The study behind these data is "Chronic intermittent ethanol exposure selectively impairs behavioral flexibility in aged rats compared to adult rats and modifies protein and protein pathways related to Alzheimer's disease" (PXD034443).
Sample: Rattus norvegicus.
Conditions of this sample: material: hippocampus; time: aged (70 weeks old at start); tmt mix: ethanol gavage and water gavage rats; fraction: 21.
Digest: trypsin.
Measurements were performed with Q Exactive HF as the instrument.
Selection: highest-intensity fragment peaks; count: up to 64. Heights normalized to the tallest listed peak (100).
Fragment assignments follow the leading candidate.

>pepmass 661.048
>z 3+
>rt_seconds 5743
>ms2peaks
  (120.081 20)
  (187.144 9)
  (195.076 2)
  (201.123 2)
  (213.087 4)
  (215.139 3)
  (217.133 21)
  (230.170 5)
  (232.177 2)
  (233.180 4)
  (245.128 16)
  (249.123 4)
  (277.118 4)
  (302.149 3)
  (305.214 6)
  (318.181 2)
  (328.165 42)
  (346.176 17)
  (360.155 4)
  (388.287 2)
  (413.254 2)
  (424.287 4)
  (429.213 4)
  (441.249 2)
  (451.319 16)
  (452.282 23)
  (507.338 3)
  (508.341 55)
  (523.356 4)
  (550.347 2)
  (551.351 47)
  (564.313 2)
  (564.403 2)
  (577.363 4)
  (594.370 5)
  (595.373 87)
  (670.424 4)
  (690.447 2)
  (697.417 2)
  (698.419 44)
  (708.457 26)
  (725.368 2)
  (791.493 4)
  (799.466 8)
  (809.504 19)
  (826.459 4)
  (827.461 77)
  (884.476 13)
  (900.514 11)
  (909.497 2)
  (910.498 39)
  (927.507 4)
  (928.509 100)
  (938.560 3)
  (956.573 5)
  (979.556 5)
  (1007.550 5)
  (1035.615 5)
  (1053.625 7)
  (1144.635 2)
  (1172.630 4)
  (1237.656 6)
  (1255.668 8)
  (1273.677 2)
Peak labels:
y1 +K[TMTpro]: 451.319
y2 +G: 508.341
y3 +S: 595.373
y4 +L: 708.457
y5 +T: 809.504
y6 +F: 956.573
y7 +P: 1053.625
b1 +[TMTpro]-F: 452.282
b2 +V: 551.351
b3 +F: 698.419
b4 +E: 827.461
b5 +T: 928.509
b7 +PF: 1172.630
b8 +T: 1273.677
y3-H2O: 577.363
y4-H2O: 690.447
y5-H2O: 791.493
y6-H2O: 938.560
y7-H2O: 1035.615
b5-H2O: 910.498
b6-H2O: 1007.550
b8-H2O: 1255.668
a1: 424.287
a2: 523.356
a3: 670.424
a4: 799.466
a5: 900.514
a7: 1144.635
internal-TL-CO: 187.144
internal-LS: 201.123
internal-TL: 215.139
internal-PF-CO: 217.133
internal-PF: 245.128
internal-FT: 249.123
internal-FE: 277.118
internal-TPF-H2O: 328.165
internal-TPF: 346.176
imm. F: 120.081
intact tag: 305.214
Putative IDs: {"[TMTpro]-FVFETPFTLSGK[TMTpro]": 0.99}
Chemical formula: C83[13C]14H147N15[15N]4O24
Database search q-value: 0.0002
Taxon: Rattus norvegicus
Residues the ladder does not order: none